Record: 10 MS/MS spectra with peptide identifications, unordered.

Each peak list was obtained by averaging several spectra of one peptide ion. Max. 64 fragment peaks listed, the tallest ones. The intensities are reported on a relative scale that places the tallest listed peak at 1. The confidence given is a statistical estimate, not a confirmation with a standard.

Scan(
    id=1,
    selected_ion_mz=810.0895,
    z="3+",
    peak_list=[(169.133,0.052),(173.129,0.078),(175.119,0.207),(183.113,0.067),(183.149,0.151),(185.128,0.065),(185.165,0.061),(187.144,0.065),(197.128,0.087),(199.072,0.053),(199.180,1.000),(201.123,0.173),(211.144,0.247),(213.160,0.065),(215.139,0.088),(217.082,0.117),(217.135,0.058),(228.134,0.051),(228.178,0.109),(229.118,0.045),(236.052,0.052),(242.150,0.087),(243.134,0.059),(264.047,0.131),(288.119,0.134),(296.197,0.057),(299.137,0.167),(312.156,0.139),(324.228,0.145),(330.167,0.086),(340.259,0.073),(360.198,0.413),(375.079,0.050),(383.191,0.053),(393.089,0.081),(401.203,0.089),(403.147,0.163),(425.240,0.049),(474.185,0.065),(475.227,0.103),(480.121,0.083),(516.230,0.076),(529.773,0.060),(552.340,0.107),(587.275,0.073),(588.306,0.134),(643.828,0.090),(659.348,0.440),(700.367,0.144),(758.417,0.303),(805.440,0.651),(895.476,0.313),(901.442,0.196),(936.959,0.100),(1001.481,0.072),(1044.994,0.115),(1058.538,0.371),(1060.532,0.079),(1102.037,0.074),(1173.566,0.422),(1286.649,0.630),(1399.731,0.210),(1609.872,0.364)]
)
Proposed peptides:
#1 LLLSE[+31.9898]AC[+57.0215]PLILDYHVALDNAR - almost certain, 99%
Stretches of unproven order: E5-C7, P8-L9, V15-L17, N19-A20
Peak annotations: a2 at 199.180, y14(2+) at 805.440, y11 at 1286.649, y10 at 1173.566, y3 at 360.198, y9 at 1058.538, y14 at 1609.872, y8 at 895.476, y7 at 758.417, int. PL at 211.144, y12 at 1399.731, y1 at 175.119, int. LS at 201.123, int. PL-CO at 183.149, int. PLI at 324.228, y12(2+) at 700.367, y18(2+) at 1044.994, int. PLILD at 552.340, y4 at 475.227, y11(2+) at 643.828, int. LS-CO at 173.129, b3 at 340.259, y17(2+) at 1001.481, int. LS-H2O at 183.113, int. AL at 185.128, y9(2+) at 529.773, int. LD at 229.118

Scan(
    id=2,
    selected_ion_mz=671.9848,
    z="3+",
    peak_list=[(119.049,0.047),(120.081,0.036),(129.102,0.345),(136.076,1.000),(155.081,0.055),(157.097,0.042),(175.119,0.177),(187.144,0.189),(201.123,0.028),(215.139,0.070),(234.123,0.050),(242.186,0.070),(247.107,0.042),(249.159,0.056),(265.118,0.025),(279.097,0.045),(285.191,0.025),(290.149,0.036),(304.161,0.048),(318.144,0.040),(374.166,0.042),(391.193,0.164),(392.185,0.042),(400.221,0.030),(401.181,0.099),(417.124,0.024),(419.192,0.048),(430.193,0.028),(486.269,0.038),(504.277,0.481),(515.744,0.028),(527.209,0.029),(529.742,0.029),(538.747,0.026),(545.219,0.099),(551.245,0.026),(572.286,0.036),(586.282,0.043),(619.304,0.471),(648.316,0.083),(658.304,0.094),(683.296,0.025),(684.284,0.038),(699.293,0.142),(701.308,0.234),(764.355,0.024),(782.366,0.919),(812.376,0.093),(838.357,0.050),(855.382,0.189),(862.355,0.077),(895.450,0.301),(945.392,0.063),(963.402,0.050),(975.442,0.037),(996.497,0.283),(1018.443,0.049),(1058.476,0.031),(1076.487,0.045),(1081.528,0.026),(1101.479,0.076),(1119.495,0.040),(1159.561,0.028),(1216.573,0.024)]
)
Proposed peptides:
#1 [+43.0058]-LKDGEDPGYTLYDLSER - almost certain, 98%
Stretches of unproven order: G4-E5
Peak annotations: imm(Y) at 136.076, y6 at 782.366, y4 at 504.277, y5 at 619.304, a1 at 129.102, y7 at 895.450, y8 at 996.497, b6 at 701.308, b8 at 855.382, int. TL-CO at 187.144, y1 at 175.119, y3 at 391.193, b14(2+) at 812.376, y11-H2O(2+) at 648.316, b10-H2O at 1101.479, int. TL at 215.139, int. PG at 155.081, b8-NH3 at 838.357, b9 at 1018.443, y2 at 304.161, b8-H2O(2+) at 419.192, int. YD at 279.097, b5 at 586.282, int. YT-H2O at 247.107, int. LYD at 392.185, y3-NH3 at 374.166, b1 at 157.097, int. PGY at 318.144, b10 at 1119.495, y4-H2O at 486.269, b6-NH3 at 684.284, b3 at 400.221, int. KDGE at 430.193, y9 at 1159.561, int. LS at 201.123, b10-H2O(2+) at 551.245, b2 at 285.191, int. YT at 265.118, b6-H2O at 683.296, int. DGED at 417.124, y10 at 1216.573, y6-H2O at 764.355

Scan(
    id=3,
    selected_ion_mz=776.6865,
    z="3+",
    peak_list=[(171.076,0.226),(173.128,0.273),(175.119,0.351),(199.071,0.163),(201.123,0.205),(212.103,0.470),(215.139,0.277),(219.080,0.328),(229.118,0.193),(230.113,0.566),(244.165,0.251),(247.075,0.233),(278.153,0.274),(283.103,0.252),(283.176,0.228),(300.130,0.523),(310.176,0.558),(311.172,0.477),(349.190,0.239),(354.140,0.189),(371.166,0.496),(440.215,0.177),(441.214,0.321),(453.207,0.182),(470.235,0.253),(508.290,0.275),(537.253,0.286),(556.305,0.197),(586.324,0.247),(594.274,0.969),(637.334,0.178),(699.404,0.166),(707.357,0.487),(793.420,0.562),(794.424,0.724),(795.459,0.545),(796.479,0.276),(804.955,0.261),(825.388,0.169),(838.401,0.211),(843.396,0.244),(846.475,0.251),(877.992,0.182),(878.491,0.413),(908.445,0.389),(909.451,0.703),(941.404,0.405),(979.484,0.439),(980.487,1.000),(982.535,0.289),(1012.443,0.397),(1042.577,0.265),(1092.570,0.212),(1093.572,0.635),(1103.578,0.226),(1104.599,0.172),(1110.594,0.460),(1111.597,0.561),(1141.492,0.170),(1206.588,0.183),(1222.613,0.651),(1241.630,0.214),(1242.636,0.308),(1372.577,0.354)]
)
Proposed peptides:
#1 NGQAVGTNTIGSSEACMLGGMAMK - almost certain, 99%
Stretches of unproven order: N1-Q3, G6-T9, G11-S13, G20-M21, M23-K24
Peak annotations: y6 at 594.274, b3 at 300.130, b4 at 371.166, y7 at 707.357, y9 at 941.404, y10 at 1012.443, y14 at 1372.577, y5 at 537.253, y2 at 278.153, b5 at 470.235, b3-NH3 at 283.103, b9 at 843.396, y3 at 349.190, y8 at 838.401, b4-NH3 at 354.140, b5-NH3 at 453.207, y11 at 1141.492, b9-H2O at 825.388

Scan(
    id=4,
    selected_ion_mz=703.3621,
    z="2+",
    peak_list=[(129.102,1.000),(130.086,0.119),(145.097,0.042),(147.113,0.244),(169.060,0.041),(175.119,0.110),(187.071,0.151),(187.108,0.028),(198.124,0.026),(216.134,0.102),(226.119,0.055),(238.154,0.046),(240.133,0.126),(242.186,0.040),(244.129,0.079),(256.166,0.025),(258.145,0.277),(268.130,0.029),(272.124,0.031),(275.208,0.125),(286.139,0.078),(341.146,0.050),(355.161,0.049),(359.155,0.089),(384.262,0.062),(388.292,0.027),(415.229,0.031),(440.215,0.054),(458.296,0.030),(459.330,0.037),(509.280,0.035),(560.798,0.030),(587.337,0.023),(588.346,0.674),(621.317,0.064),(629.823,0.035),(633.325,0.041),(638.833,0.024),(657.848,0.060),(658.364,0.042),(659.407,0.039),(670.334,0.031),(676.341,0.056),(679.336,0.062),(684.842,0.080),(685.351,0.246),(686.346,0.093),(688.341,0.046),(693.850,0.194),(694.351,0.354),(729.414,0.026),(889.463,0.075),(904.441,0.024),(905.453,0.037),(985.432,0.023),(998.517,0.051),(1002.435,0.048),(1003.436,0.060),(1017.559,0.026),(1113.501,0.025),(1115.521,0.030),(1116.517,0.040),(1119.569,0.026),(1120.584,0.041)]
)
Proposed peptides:
#1 EGVS[+15.9949]KDDAEALKK - almost certain, 99%
Stretches of unproven order: E1-G2, A8-E9
Peak annotations: y1-H2O at 129.102, parent-H2O(2+) at 694.351, a3 at 258.145, y1 at 147.113, b2 at 187.071, y2 at 275.208, y1-NH3 at 130.086, int. KDD at 359.155, b3 at 286.139, y8 at 889.463, y10 at 1120.584, b2-H2O at 169.060, y6 at 659.407, y4 at 459.330, y9(2+) at 509.280, int. AEA at 272.124, y10(2+) at 560.798, b3-H2O at 268.130, y3 at 388.292, y9 at 1017.559, b11-H2O at 1113.501

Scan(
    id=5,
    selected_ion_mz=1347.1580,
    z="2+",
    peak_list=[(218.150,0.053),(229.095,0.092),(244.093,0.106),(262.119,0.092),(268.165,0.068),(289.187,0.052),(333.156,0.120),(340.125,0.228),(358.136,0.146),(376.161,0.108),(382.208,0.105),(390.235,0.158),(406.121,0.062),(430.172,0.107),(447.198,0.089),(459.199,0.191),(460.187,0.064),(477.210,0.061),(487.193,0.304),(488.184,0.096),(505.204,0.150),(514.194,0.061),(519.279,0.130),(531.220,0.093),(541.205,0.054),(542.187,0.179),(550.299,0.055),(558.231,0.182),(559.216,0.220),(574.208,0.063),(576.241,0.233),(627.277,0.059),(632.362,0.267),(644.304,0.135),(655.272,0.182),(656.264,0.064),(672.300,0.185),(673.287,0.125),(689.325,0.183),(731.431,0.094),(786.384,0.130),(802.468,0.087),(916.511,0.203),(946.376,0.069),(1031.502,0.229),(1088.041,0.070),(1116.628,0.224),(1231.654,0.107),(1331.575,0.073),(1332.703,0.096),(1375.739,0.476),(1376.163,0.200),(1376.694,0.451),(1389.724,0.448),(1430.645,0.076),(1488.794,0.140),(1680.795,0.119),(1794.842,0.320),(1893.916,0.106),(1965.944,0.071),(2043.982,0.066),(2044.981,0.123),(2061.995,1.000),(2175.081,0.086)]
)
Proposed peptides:
#1 ENNFALPAVNC[+31.9898]VGTDSINAVLETAAK - almost certain, 99%
Stretches of unproven order: E1-N2, A8-C11, S16-I17, A25-K26
Peak annotations: y14 at 1389.724, b4-H2O at 487.193, y6 at 632.362, b5 at 576.241, b3-H2O at 340.125, y11 at 1116.628, b5-NH3 at 559.216, y9 at 916.511, b6-NH3 at 672.300, b6 at 689.325, b5-H2O at 558.231, y4 at 390.235, b4 at 505.204, b3 at 358.136, y15 at 1488.794, y5 at 519.279, b7 at 786.384, int. NFA at 333.156, int. NNF at 376.161, y12 at 1231.654, b2 at 244.093, int. PAVN at 382.208, y13 at 1332.703, y7 at 731.431, int. NN at 229.095, int. NF at 262.119, int. NNFA at 447.198, y8 at 802.468, int. PAV at 268.165, a4 at 477.210, y2 at 218.150, y3 at 289.187

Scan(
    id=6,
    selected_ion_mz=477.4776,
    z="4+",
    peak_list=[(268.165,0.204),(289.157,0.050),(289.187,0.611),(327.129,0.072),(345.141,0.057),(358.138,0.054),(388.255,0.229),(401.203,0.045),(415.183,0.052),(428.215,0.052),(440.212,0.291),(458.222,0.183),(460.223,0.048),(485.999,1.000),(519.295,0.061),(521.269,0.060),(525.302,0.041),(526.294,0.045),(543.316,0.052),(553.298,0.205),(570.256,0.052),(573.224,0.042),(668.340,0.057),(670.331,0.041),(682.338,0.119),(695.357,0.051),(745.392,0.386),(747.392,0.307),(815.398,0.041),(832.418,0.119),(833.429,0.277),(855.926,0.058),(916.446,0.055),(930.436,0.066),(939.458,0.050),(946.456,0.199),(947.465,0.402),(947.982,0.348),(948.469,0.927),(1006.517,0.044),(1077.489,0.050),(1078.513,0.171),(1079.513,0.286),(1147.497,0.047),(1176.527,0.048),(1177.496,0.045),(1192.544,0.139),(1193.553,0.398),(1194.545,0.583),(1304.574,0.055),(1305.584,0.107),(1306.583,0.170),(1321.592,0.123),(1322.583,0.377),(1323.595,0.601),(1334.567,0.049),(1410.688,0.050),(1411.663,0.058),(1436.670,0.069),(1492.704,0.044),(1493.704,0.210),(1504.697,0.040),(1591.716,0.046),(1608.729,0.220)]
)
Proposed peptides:
#1 ATIDGLENM[+15.9949]NSPEMVAAK - highly likely, 90%
Stretches of unproven order: A1-D4, L6-M9, P12-E13, A16-K18
Peak annotations: y3 at 289.187, y7 at 745.392, b5-H2O at 440.212, y4 at 388.255, b6-H2O at 553.298, b3-H2O at 268.165, y9 at 946.456, b5 at 458.222, b7-H2O at 682.338, y8 at 832.418, y5 at 519.295, int. PEM at 358.138, int. DGLE at 415.183, b4 at 401.203, y8-NH3 at 815.398

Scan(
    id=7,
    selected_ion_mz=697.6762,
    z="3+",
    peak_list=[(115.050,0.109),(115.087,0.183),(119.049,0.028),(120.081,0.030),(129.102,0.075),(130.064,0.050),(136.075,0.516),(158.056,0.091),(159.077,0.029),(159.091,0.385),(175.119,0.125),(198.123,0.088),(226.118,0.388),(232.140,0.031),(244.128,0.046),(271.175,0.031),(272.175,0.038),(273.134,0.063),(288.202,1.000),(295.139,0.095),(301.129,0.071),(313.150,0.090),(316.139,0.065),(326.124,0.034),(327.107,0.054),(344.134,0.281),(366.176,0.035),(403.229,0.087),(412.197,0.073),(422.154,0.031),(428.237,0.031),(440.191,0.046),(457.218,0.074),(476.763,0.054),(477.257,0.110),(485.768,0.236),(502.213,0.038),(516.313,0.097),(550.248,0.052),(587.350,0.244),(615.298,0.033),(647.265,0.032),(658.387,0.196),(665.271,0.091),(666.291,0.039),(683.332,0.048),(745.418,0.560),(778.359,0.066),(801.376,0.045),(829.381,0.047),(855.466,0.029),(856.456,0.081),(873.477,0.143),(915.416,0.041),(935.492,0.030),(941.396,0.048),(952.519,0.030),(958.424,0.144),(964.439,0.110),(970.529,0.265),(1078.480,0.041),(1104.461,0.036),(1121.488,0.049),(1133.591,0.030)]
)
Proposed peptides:
#1 [+43.0058]-NWIDKEEYPQSAAIDLR - almost certain, 99%
Stretches of unproven order: D4-E6
Peak annotations: y2 at 288.202, y7 at 745.418, imm(Y) at 136.075, int. PQ at 226.118, imm(W) at 159.091, b2 at 344.134, y9 at 970.529, y5 at 587.350, y9(2+) at 485.768, y6 at 658.387, b7 at 958.424, y8 at 873.477, y1 at 175.119, y9-NH3(2+) at 477.257, y4 at 516.313, int. PQS-H2O at 295.139, b1 at 158.056, int. PQS at 313.150, int. PQ-CO at 198.123, y3 at 403.229, y8-NH3 at 856.456, b3 at 457.218, a2 at 316.139, b2-NH3 at 327.107, y9-H2O(2+) at 476.763, int. KEEY at 550.248, b8 at 1121.488, b7-NH3 at 941.396, b6 at 829.381, int. DK at 244.128, b3-NH3 at 440.191, a6 at 801.376, int. DKEE at 502.213, b8-NH3 at 1104.461, b2-H2O at 326.124, y8-H2O(2+) at 428.237, y2-NH3 at 271.175, int. EEY at 422.154, y9-H2O at 952.519, y10 at 1133.591, y8-H2O at 855.466, int. SA at 159.077

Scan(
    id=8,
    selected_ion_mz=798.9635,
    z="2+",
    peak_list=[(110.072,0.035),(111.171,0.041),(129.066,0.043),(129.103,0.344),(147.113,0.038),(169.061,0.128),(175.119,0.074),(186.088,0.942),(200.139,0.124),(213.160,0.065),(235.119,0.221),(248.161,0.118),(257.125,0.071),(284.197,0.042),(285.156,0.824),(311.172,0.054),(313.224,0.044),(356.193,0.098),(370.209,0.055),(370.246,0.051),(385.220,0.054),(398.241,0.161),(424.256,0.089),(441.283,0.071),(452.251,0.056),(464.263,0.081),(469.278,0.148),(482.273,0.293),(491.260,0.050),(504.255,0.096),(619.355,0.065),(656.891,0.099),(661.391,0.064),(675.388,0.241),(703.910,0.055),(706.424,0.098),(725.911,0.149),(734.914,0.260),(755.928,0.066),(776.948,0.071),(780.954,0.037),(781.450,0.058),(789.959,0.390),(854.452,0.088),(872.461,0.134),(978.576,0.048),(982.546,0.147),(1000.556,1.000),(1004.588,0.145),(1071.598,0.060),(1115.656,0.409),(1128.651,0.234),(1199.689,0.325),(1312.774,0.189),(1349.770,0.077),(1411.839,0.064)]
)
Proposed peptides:
#1 GQVLAKPGTIKPHTK with a sodium ion in place of a proton (+21.982 Da); the site is not settled - almost certain, 99%
Peak annotations: y9 at 1000.556, b2 at 186.088, b3 at 285.156, parent-H2O(2+) at 789.959, y11 at 1199.689, y10 at 1128.651, int. PH at 235.119, y12 at 1312.774, b4 at 398.241, b5 at 469.278, y9-H2O at 982.546, b2-NH3 at 169.061, int. AK at 200.139, y12(2+) at 656.891, y13(2+) at 706.424, y4 at 504.255, int. KPHT at 464.263, a5 at 441.283, int. VL at 213.160, y13 at 1411.839, y8(2+) at 452.251, a4 at 370.246, int. LAK at 313.224, int. VLA at 284.197, imm(H) at 110.072

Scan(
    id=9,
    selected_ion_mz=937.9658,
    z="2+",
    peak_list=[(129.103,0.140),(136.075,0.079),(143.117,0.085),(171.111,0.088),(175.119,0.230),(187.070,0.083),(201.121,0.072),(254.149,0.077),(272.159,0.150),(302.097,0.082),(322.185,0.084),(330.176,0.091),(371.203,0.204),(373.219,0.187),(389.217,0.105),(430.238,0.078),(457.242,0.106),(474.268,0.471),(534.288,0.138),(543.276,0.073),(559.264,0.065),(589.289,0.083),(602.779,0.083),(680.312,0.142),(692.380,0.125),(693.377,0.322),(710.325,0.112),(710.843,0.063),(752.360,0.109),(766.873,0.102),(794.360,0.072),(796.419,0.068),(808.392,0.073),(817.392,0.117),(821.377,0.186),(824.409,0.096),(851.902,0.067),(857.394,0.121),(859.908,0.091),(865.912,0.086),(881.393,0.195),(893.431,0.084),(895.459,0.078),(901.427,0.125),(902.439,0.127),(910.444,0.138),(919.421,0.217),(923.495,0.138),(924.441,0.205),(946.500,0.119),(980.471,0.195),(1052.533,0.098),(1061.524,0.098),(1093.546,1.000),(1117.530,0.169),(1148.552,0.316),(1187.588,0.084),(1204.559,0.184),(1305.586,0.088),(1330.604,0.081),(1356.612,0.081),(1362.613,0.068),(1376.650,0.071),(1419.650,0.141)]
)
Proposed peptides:
#1 [+71.0371]-GITINTSHVEYDTPTR - almost certain, 99%
Stretches of unproven order: G1-I2, P14-T15
Peak annotations: y4 at 474.268, y1 at 175.119, y8 at 980.471, y7 at 881.393, y3 at 373.219, y10 at 1204.559, y9 at 1117.530, y12 at 1419.650, y14(2+) at 817.392, y12(2+) at 710.325, y6 at 752.360, y4-NH3 at 457.242, y13(2+) at 766.873, y11 at 1305.586, y10(2+) at 602.779, y5 at 589.289, imm(Y) at 136.075, b8 at 895.459, y14-H2O(2+) at 808.392, y9(2+) at 559.264

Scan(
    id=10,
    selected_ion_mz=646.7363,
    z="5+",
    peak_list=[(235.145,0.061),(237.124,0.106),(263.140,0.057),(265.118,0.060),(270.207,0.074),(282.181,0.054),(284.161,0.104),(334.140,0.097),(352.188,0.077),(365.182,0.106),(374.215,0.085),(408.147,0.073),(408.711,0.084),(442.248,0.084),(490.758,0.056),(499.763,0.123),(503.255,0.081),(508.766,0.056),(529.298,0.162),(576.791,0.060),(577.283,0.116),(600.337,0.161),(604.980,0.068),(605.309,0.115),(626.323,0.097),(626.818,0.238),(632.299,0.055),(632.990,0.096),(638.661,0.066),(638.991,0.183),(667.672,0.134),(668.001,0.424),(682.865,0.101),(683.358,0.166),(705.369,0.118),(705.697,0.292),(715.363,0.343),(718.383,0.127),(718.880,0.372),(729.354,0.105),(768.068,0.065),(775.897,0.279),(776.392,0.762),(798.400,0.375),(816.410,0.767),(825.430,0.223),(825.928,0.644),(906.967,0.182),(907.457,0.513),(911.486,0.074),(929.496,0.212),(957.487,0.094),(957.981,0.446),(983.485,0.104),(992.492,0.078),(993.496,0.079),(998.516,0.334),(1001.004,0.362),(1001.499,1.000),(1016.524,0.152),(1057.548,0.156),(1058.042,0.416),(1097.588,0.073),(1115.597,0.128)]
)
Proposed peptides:
#1 KGETLADTISVISTYVDAIVMRHPQ[+0.9840]EGAAR - almost certain, 99%
Stretches of unproven order: K1-L5, M21-H23, G27-R30
Peak annotations: y18(2+) at 1001.499, b8 at 816.410, y14(2+) at 776.392, y15(2+) at 825.928, y16(2+) at 907.457, y17(2+) at 957.981, y18(3+) at 668.001, y19(2+) at 1058.042, b8-H2O at 798.400, y13(2+) at 718.880, b7 at 715.363, b10-H2O at 998.516, y19(3+) at 705.697, y11(2+) at 626.818, b9 at 929.496, y17(3+) at 638.991, y12(2+) at 683.358, b5 at 529.298, b6 at 600.337, b10 at 1016.524, b11 at 1115.597, b10-H2O(2+) at 499.763, y10(2+) at 577.283, y16(3+) at 605.309, y7(2+) at 365.182, int. TY-CO at 237.124, y7 at 729.354, y4 at 374.215, b8(2+) at 408.711, y5 at 503.255, y18-H2O(2+) at 992.492, b9-H2O at 911.486, b11-H2O at 1097.588, int. YV-CO at 235.145, int. TY at 265.118, int. YV at 263.140, b10(2+) at 508.766, y6 at 632.299

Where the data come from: In terms of species, the sample is from Escherichia coli. Frag. method: HCD.